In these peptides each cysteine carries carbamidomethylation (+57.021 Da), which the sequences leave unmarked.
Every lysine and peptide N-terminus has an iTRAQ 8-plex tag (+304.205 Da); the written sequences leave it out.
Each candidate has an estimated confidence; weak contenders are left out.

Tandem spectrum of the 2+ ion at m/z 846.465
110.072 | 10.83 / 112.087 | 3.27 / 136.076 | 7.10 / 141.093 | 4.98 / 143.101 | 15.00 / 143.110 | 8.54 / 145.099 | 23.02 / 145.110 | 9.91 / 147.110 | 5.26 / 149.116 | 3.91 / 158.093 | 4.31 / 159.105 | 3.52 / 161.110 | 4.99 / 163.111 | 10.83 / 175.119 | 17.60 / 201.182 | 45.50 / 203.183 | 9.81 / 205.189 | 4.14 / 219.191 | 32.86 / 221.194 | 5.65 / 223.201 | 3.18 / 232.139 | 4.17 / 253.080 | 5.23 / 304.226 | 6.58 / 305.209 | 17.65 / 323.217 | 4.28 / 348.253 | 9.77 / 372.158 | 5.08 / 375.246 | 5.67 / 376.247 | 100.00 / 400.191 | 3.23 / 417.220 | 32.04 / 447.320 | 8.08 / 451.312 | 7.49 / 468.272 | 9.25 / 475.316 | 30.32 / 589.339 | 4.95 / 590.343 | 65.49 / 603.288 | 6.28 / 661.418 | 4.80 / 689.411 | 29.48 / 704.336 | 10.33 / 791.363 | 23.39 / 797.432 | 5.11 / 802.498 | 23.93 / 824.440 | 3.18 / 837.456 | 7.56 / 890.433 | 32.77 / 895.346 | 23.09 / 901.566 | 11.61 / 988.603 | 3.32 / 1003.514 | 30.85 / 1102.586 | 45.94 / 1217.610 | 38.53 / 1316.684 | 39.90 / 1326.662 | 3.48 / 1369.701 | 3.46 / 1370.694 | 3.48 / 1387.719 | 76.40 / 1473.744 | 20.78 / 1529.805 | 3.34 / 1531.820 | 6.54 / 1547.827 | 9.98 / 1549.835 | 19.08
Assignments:
175.119 → y1
232.139 → y2
417.220 → y4
603.288 → y6
704.336 → y7
791.363 → y8
890.433 → y9
1003.514 → y10
1102.586 → y11
1217.610 → y12
1316.684 → y13
376.247 → b1
475.316 → b2
590.343 → b3
689.411 → b4
802.498 → b5
901.566 → b6
988.603 → b7
158.093 → y1-NH3
400.191 → y4-NH3
348.253 → a1
447.320 → a2
661.418 → a4
837.456 → prec-H2O^2
112.087 → imm R-NH3
Suggested sequence: AVDVIVSTGEGQGR [secure]
PTMs: only the fixed ones | Chemical formula: C64[13C]7H122N21[15N]O25 | Bonds covered: 11 of 13 | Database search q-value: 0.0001 | Species: Penaeus vannamei | Precursor neutral mass: 1690.915 Da | Stretches of unproven order: G9-E10, G11-Q12

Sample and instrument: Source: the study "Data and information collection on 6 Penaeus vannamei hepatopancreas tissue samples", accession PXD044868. Taxon: Penaeus vannamei. Sample conditions: material: hepatopancreas; treatment: white spot syndrome virus infection; time: 12 h post infection. Peptides were produced with trypsin as the protease. MS used: Q Exactive HF.